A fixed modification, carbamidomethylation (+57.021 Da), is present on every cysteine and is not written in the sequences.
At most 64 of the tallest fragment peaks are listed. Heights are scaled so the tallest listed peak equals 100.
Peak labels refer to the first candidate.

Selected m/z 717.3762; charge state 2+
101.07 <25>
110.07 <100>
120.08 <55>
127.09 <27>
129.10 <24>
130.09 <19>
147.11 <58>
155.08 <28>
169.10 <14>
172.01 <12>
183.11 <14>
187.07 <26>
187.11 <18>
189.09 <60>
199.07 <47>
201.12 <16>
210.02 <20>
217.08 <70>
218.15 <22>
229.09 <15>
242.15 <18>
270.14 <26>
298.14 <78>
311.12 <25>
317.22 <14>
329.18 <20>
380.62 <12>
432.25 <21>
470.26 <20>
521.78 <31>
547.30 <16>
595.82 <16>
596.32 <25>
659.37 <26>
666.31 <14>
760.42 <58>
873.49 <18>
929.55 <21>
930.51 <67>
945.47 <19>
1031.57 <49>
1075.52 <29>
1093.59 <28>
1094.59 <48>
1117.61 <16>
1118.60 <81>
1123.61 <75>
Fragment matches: y1 +K 147.11; y2 +A 218.15; y3 +V 317.22; y4 +N(deam) 432.25; y7 +GAV 659.37; y8 +T 760.42; y9 +L 873.49; y10 +G 930.51; y11 +T 1031.57; y12 +S 1118.60; b2 +DT 217.08; y1-H2O 129.10; y1-NH3 130.09; y2-NH3 201.12; b2-H2O 199.07; b3-H2O 298.14; a2 189.09; int. VS-H2O 169.10; int. VS 187.11; int. GLTG 329.18
Top hit: DTVSTGLTGAVN(deam)VAK
Confidence: confident, 99%
Modifications: deamidation on N12 | Elemental formula: C60H104N16O24 | Protein match: Perilipin-4 (PLIN4, Q96Q06) | Species: Homo sapiens | Precursor neutral mass: 1432.738 Da

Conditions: Species: Homo sapiens. enzyme=trypsin. Ions fragmented via HCD.